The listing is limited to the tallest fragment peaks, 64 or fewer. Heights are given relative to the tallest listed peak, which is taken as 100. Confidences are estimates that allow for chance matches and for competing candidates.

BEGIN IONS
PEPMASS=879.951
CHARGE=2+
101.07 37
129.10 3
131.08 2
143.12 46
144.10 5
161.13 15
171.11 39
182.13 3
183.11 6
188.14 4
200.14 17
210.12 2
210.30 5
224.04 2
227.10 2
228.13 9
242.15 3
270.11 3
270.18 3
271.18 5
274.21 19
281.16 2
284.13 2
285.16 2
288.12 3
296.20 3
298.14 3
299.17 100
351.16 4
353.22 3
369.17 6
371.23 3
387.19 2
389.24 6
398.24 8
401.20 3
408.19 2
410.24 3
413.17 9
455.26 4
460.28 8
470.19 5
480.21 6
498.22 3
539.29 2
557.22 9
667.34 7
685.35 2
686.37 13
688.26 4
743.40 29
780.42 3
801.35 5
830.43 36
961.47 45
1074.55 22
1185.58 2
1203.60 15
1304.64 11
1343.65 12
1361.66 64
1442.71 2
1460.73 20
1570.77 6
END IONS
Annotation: no ion series assigned
Candidate: none found

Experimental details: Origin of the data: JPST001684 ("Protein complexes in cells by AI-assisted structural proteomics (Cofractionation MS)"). The sample comes from Bacillus subtilis subsp. subtilis str. 168. The study maps protein–protein interactions in Bacillus subtilis by combining in-cell crosslinking MS, co-fractionation MS and AlphaFold-Multimer structure prediction. In this co-fractionation dataset, lysates of cells crosslinked in vivo with DSSO and of untreated cells (three replicates each) were separated by size exclusion chromatography and fractions analysed by label-free LC-MS/MS to compare co-elution profiles. The sample: strain: 168. Proteolysis: trypsin. For these measurements the instrument was Q Exactive.